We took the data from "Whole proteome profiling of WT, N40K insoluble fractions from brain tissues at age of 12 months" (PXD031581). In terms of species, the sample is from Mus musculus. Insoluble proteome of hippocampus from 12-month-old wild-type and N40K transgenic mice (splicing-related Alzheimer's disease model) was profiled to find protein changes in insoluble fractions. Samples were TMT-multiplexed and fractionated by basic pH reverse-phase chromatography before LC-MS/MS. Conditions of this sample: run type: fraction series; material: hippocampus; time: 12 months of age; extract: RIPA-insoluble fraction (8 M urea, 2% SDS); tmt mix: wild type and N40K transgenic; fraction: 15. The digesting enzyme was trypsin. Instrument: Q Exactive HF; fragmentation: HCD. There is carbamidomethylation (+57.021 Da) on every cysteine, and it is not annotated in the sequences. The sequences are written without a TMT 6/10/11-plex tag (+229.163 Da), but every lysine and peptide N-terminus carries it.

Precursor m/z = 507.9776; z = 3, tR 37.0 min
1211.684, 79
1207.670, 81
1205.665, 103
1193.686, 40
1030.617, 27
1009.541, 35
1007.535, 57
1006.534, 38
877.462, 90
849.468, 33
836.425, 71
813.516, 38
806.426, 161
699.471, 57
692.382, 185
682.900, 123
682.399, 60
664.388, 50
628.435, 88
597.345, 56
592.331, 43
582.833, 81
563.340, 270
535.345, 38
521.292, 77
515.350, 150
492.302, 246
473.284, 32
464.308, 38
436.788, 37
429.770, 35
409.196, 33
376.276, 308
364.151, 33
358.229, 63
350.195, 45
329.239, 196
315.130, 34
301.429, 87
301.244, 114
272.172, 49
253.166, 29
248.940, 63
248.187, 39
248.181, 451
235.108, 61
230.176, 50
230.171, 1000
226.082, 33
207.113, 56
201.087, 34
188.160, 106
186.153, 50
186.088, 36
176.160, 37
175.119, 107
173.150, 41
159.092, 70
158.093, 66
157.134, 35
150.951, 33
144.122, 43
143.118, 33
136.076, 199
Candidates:
* VYAENAIRK (very high)
Modified residues: only the fixed ones | Molecular formula: C63[13C]8H118N16[15N]2O18 | Theoretical neutral mass: 1520.9081 Da | Backbone bonds with an ion: 7 of 8 | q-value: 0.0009 | Organism: Mus musculus | Neutral mass: 1520.911 Da | Residues the ladder does not order: I7-R8
Ion assignments:
230.17	cleaved tag
376.28	y1
563.34	b3
492.30	b2
136.08	Imm-Y
329.24	b1
692.38	b4
806.43	b5
515.35	y2-NH3
301.24	a1
877.46	b6
628.44	y3-NH3
699.47	y4-NH3
597.35	y8^2
664.39	a4
1193.69	y8
813.52	y5-NH3
464.31	a2
535.35	a3
315.13	int AEN
364.15	int YAE
849.47	a6
1030.62	y7